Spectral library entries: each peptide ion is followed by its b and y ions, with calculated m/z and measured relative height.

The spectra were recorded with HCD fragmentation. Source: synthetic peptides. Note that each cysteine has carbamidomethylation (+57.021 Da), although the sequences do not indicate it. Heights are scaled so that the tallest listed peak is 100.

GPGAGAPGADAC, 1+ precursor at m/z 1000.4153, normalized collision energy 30
155.0815 | 2% "b2"
179.0485 | 3% "y1"
250.0856 | 1% "y2"
283.1401 | 4% "b4"
340.1616 | 3% "b5"
365.1125 | 1% "y3"
411.1987 | 8% "b6"
508.2514 | 3% "b7"
565.2729 | 2% "b8"
590.2239 | 100% "y6"
636.3100 | 5% "b9"
661.2610 | 8% "y7"
718.2825 | 1% "y8"
751.3369 | 5% "b10"
822.3741 | 4% "b11"
943.3938 | 2% "y11"

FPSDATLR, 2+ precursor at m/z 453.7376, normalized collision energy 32
175.1190 | 6% "y1"
245.1284 | 7% "b2"
288.2030 | 2% "y2"
380.2034 | 63% "y7^2"
389.2507 | 6% "y3"
460.2878 | 25% "y4"
575.3148 | 24% "y5"
662.3468 | 100% "y6"
759.3995 | 32% "y7"

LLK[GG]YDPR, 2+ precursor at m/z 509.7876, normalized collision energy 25
175.1190 | 1% "y1"
227.1754 | 5% "b2"
272.1717 | 100% "y2"
387.1987 | 1% "y3"
396.7036 | 7% "y5^2"
453.2456 | 4% "y6^2"
469.3133 | 17% "b3"
550.2620 | 9% "y4"
632.3766 | 2% "b4"
747.4036 | 37% "b5"
792.3999 | 15% "y5"
905.4839 | 2% "y6"

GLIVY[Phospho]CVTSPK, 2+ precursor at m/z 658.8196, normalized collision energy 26
147.1128 | 3% "y1"
171.1128 | 15% "b2"
244.1656 | 13% "y2"
284.1969 | 48% "b3"
331.1976 | 21% "y3"
383.2653 | 8% "b4"
432.2453 | 8% "y4"
517.2249 | 45% "y8^2"
531.3137 | 3% "y5"
573.7668 | 100% "y9^2"
626.2949 | 4% "b5"
630.3089 | 1% "y10^2"
691.3444 | 14% "y6"
786.3256 | 1% "b6"
885.3940 | 2% "b7"
934.3740 | 82% "y7"
986.4417 | 2% "b8"
1033.4424 | 99% "y8"
1146.5265 | 14% "y9"

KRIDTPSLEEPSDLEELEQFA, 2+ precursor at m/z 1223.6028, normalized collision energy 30
237.1234 | 42% "y2"
285.2033 | 16% "b2"
365.1819 | 42% "y3"
398.2874 | 6% "b3"
494.2245 | 13% "y4"
513.3143 | 100% "b4"
607.3086 | 13% "y5"
614.3621 | 42% "b5"
711.4148 | 3% "b6"
734.8676 | 13% "b13^2"
736.3512 | 6% "y6"
791.4096 | 10% "b14^2"
798.4468 | 13% "b7"
855.9308 | 19% "b15^2"
911.5309 | 23% "b8"
920.4521 | 32% "b16^2"
976.9942 | 29% "b17^2"
978.4778 | 10% "y8"
1040.5735 | 52% "b9"
1169.6161 | 84% "b10"
1179.0790 | 3% "b20^2"
1180.5369 | 23% "y10"
1277.5896 | 16% "y11"
1468.7278 | 6% "b13"

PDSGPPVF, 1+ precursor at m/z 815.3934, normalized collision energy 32
213.0870 | 5% "b2"
300.1190 | 4% "b3"
357.1405 | 10% "b4"
362.2074 | 11% "y3"
454.1932 | 20% "b5"
459.2602 | 100% "y4"
516.2817 | 6% "y5"
551.2460 | 8% "b6"
650.3144 | 24% "b7"

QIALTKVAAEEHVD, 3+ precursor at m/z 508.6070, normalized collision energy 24
134.0448 | 41% "y1"
233.1132 | 19% "y2"
242.1499 | 14% "b2"
313.1870 | 4% "b3"
350.1508 | 5% "y6^2"
370.1721 | 4% "y3"
385.6694 | 6% "y7^2"
426.2711 | 2% "b4"
435.2036 | 5% "y8^2"
499.2511 | 18% "y9^2"
549.7749 | 72% "y10^2"
606.3170 | 36% "y11^2"
628.2573 | 15% "y5"
641.8355 | 100% "y12^2"
646.3539 | 7% "b12^2"
698.3776 | 7% "y13^2"
699.2944 | 24% "y6"
770.3315 | 26% "y7"
869.4000 | 10% "y8"

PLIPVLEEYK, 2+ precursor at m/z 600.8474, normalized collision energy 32
147.1128 | 4% "y1"
211.1441 | 100% "b2"
310.1761 | 6% "y2"
324.2282 | 13% "b3"
439.2369 | 11% "y7^2"
495.7790 | 3% "y8^2"
681.3454 | 9% "y5"
780.4138 | 5% "y6"
877.4666 | 99% "y7"
990.5506 | 19% "y8"
1103.6346 | 4% "y9"